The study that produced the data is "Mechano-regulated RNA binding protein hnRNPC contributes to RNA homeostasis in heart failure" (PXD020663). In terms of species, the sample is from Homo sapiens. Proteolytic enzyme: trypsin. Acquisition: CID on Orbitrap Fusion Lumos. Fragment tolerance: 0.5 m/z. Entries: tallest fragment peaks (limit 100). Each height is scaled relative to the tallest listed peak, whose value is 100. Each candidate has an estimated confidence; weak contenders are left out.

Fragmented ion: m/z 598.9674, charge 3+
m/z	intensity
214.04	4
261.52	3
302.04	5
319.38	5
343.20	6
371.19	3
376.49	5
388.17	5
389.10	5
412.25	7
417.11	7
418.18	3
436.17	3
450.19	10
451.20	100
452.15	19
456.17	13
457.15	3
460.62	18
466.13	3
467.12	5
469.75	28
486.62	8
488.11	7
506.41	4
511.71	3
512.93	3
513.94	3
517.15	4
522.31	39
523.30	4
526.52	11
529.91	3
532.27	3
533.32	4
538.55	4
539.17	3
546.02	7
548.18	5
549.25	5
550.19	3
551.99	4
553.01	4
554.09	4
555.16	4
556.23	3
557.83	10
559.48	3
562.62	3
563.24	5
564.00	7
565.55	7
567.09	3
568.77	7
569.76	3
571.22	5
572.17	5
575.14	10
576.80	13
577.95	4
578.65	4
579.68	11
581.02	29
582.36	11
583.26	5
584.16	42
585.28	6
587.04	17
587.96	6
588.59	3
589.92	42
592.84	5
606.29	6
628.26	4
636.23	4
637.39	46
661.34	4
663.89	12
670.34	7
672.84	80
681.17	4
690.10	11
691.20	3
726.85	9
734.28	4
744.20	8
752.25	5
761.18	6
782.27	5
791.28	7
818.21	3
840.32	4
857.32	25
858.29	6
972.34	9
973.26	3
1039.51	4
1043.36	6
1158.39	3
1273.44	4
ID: NVELQC(cam)LDADDAK(tmtpro)
Confidence: confident
PTMs: carbamidomethylation on C6 and a TMTpro tag on K13; Calculated mass: 1793.8790 Da; Bonds covered: 11 of 12; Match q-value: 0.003; Residues the ladder does not order: N1-V2
Peak identities: 451.20 y1, 522.31 y2, 752.25 y4, 469.75 y6 2+, 526.52 y7 2+, 606.29 y8 2+, 670.34 y9 2+, 726.85 y10 2+, 791.28 y11 2+, 214.04 b2, 343.20 b3, 456.17 b4, 584.16 b5, 744.20 b6, 857.32 b7, 972.34 b8, 486.62 b8 2+, 1043.36 b9, 1158.39 b10, 579.68 b10 2+, 1273.44 b11, 672.84 b12 2+, 734.28 y4-H2O, 460.62 y6-H2O 2+, 663.89 b12-H2O 2+, 637.39 y3 or b11 2+, 452.15 y1 isotope, 457.15 b4 isotope, 523.30 y2 isotope, 585.28 b5 isotope, 858.29 b7 isotope, 973.26 b8 isotope